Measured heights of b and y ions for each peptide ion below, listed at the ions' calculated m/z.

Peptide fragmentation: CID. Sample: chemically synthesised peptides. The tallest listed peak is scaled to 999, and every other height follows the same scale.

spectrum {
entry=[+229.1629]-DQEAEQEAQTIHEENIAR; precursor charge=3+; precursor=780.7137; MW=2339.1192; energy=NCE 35
mass      intensity assignment
-----------------------------
246.156   30        y2
345.197   60        b1
359.240   30        y3
434.717   430       y7 2+
473.283   250       y4
491.259   110       y8 2+
541.783   140       y9 2+
602.326   529       y5
605.812   60        y10 2+
641.331   280       y11 2+
673.335   360       b4
705.852   40        y12 2+
731.368   509       y6
769.882   210       y13 2+
802.378   440       b5
805.386   200       b12 2+
834.403   20        y14 2+
868.427   999       y7
869.908   579       b13 2+
930.437   210       b6
934.443   240       y16 2+
981.511   260       y8
991.450   120       b15 2+
998.472   40        y17 2+
1047.993  180       b16 2+
1059.479  320       b7
1082.559  350       y9
1083.511  390       b17 2+
1130.516  240       b8
1210.617  110       y10
1258.575  90        b9
1281.655  60        y11
1359.623  70        b10
1410.697  30        y12
1472.707  80        b11
}

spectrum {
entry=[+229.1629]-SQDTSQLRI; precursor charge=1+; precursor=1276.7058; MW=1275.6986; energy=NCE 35
mass      intensity assignment
-----------------------------
445.261   10        b2
529.346   20        y4
560.288   200       b3
616.378   40        y5
661.335   50        b4
717.425   999       y6
748.367   50        b5
832.452   70        y7
876.426   160       b6
960.511   20        y8
989.510   210       b7
1145.611  420       b8
}

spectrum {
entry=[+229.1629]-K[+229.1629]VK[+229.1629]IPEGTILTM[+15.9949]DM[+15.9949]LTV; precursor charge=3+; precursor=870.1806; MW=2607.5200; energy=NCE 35
mass      intensity assignment
-----------------------------
522.381   83        b3 2+
578.923   416       b4 2+
587.428   28        b1
686.497   28        b2
691.971   305       b6 2+
720.481   55        b7 2+
741.316   28        y6
771.005   139       b8 2+
827.547   999       b9 2+
884.089   721       b10 2+
934.613   444       b11 2+
955.448   55        y8
1008.131  333       b12 2+
1065.644  527       b13 2+
1139.162  555       b14 2+
1156.839  28        b4
1195.704  444       b15 2+
1226.601  55        y11
1452.696  55        y13
}

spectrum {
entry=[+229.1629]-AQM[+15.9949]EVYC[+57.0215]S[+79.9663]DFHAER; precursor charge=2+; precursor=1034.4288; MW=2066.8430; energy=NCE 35
mass      intensity assignment
-----------------------------
301.207   30        b1
304.162   20        y2
375.199   50        y3
429.266   40        b2
471.179   20        y7 2+
512.258   140       y4
576.301   50        b3
632.726   20        y9 2+
659.326   999       y5
705.344   130       b4
746.782   40        y11 2+
774.353   250       y6
804.412   260       b5
820.299   60        y12 2+
847.333   80        b11 2+
882.852   30        b12 2+
884.329   40        y13 2+
941.351   280       y7
947.373   220       b13 2+
967.476   739       b6
1101.382  40        y8
1127.506  110       b7
1264.445  120       y9
1294.505  50        b8
1363.514  70        y10
1409.532  250       b9
1492.556  50        y11
1556.600  70        b10
1639.592  20        y12
1693.659  90        b11
1764.696  20        b12
1893.739  100       b13
}

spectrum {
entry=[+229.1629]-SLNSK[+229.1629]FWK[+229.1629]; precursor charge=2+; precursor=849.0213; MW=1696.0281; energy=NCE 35
mass      intensity assignment
-----------------------------
317.202   290       b1
376.276   789       y1
430.286   280       b2
494.813   100       b5 2+
533.844   100       y4 2+
544.329   470       b3
562.355   869       y2
568.347   350       b6 2+
577.360   310       y5 2+
631.361   150       b4
634.382   250       y6 2+
661.387   500       b7 2+
690.924   809       y7 2+
709.423   999       y3
988.619   699       b5
1066.681  330       y4
1135.688  869       b6
1153.713  539       y5
1267.756  569       y6
1321.767  689       b7
1380.840  320       y7
}

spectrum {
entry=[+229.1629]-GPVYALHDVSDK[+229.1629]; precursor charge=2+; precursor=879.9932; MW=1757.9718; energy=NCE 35
mass      intensity assignment
-----------------------------
287.192   60        b1
376.276   999       y1
384.244   20        b2
465.248   20        y6 2+
483.313   130       b3
484.282   60        b7 2+
491.303   70        y2
521.790   10        y7 2+
541.795   80        b8 2+
557.309   30        y8 2+
578.335   250       y3
591.329   10        b9 2+
634.845   50        b10 2+
638.840   60        y9 2+
646.376   410       b4
677.403   719       y4
688.375   30        y10 2+
692.359   30        b11 2+
717.413   549       b5
736.901   180       y11 2+
792.430   490       y5
830.497   709       b6
929.489   509       y6
967.556   220       b7
1042.573  340       y7
1082.583  789       b8
1113.610  270       y8
1181.652  140       b9
1268.684  40        b10
1276.673  160       y9
1375.742  10        y10
1383.711  699       b11
1472.795  70        y11
}

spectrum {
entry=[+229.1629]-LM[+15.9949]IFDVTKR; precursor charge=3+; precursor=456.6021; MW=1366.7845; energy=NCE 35
mass      intensity assignment
-----------------------------
175.119   130       y1
202.634   20        y3 2+
252.169   240       y4 2+
303.214   110       y2
309.682   180       y5 2+
343.254   290       b1
383.216   340       y6 2+
404.262   490       y3
439.758   190       y7 2+
490.290   490       b2
503.330   330       y4
513.276   60        y8 2+
597.344   40        b8 2+
603.374   929       b3
618.357   999       y5
750.442   70        b4
765.425   150       y6
865.469   170       b5
878.509   10        y7
964.538   20        b6
1065.585  20        b7
}

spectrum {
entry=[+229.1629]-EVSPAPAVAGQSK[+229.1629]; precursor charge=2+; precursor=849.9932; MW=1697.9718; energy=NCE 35
mass      intensity assignment
-----------------------------
359.213   549       b1
376.276   160       y1
409.750   10        y6 2+
445.269   20        y7 2+
458.281   529       b2
463.308   210       y2
493.795   90        y8 2+
529.314   40        y9 2+
545.313   839       b3
577.840   50        y10 2+
591.366   60        y3
621.356   50        y11 2+
642.366   30        b4
648.388   360       y4
670.890   30        y12 2+
713.403   669       b5
719.425   450       y5
810.456   40        b6
818.493   629       y6
881.493   170       b7
889.530   50        y7
980.561   250       b8
986.583   809       y8
1051.599  170       b9
1057.620  100       y9
1108.620  50        b10
1154.673  999       y10
1236.679  100       b11
1241.705  609       y11
1323.711  90        b12
1340.774  240       y12
}

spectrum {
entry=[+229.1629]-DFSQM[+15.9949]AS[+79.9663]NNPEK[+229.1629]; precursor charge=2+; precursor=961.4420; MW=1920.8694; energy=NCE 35
mass      intensity assignment
-----------------------------
345.197   370       b1
376.276   669       y1
492.266   180       b2
505.318   100       y2
534.750   20        y7 2+
579.298   90        b3
602.371   999       y3
608.268   40        y8 2+
672.297   20        y9 2+
707.356   270       b4
715.813   70        y10 2+
716.414   250       y4
789.347   60        y11 2+
830.457   589       y5
854.392   220       b5
925.429   340       b6
997.455   90        y6
1068.492  50        y7
1092.427  30        b7
1206.470  40        b8
1215.528  110       y8
1320.513  310       b9
1417.566  30        b10
1430.618  60        y10
1546.608  90        b11
1577.687  120       y11
}

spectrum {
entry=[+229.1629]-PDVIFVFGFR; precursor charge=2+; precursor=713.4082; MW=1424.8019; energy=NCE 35
mass      intensity assignment
-----------------------------
322.187   10        y2
327.223   10        b1
379.209   30        y3
442.250   999       b2
443.253   480       y7 2+
492.787   20        y8 2+
526.277   80        y4
541.318   220       b3
550.300   30        y9 2+
625.346   120       y5
654.402   220       b4
772.414   90        y6
801.471   200       b5
885.498   120       y7
900.539   210       b6
984.567   410       y8
1047.608  60        b7
1099.594  30        y9
1104.629  60        b8
1251.698  40        b9
}

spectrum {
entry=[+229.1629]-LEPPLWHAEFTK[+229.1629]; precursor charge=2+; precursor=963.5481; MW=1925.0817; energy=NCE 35
mass      intensity assignment
-----------------------------
343.254   150       b1
376.276   90        y1
472.297   689       b2
477.323   100       y2
481.269   10        y6 2+
551.816   20        b7 2+
569.350   50        b3
574.309   20        y7 2+
587.335   20        b8 2+
624.392   230       y3
630.851   50        y8 2+
651.856   30        b9 2+
666.402   20        b4
679.377   50        y9 2+
725.390   20        b10 2+
727.903   999       y10 2+
753.434   200       y4
779.486   140       b5
824.472   330       y5
965.566   40        b6
1102.625  120       b7
1147.610  210       y7
1173.662  60        b8
1260.694  50        y8
1302.704  100       b9
1357.747  100       y9
1449.773  40        b10
1454.799  959       y10
1550.820  20        b11
1583.842  80        y11
}

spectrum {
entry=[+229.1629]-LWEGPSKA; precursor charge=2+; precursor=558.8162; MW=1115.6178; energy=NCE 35
mass      intensity assignment
-----------------------------
201.621   50        y4 2+
218.150   20        y2
230.132   20        y5 2+
305.182   40        y3
387.693   20        y7 2+
459.256   140       y5
514.292   999       b7 2+
529.334   40        b2
812.450   160       b5
899.482   120       b6
}

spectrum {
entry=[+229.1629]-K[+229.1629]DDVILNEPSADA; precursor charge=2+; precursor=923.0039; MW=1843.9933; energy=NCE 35
mass      intensity assignment
-----------------------------
460.204   220       y5
571.863   100       b6 2+
587.428   20        b1
589.246   20        y6
628.884   270       b7 2+
693.406   669       b8 2+
702.455   130       b2
703.289   40        y7
741.932   100       b9 2+
785.448   120       b10 2+
816.373   70        y8
817.482   300       b3
820.967   90        b11 2+
878.480   999       b12 2+
1028.526  40        y10
1029.635  230       b5
1142.719  190       b6
1143.553  80        y11
1256.761  130       b7
1258.580  10        y12
1385.804  380       b8
}